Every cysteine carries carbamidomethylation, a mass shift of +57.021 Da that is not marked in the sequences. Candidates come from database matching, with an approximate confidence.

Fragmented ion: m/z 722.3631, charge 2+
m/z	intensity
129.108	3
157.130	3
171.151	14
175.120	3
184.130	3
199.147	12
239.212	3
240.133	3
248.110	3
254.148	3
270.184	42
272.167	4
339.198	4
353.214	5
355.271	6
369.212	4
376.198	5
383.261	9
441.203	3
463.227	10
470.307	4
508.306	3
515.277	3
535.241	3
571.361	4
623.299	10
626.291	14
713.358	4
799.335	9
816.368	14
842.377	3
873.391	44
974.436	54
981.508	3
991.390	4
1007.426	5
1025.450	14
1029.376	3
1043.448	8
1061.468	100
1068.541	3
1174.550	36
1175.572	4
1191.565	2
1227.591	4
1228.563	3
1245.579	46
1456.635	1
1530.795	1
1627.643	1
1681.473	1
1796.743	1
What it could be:
1. VVALSTGW[Trp->Kynurenin]YSGGSR (probable)
Mass error: -2.6 ppm
Explained intensity: 79%
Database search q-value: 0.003
Order not fixed by the main ion series: G11-S13
Assignments: 1061.468 y10; 974.436 y9; 1245.579 y12; 873.391 y8; 270.184 b3; 1174.550 y11; 171.151 a2; 626.291 y6; 816.368 y7; 199.147 b2; 623.299 y12++; 463.227 y5; 799.335 y7-NH3; 1043.448 y10-H2O; 376.198 y4; 713.358 parent-H2O++; 1227.591 y12-H2O; 175.120 y1; 981.508 b9; 1068.541 b10; 1228.563 y12-NH3

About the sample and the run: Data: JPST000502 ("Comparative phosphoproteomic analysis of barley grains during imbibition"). Cleavage enzyme: trypsin. The mass spectrometer was TripleTOF 5600.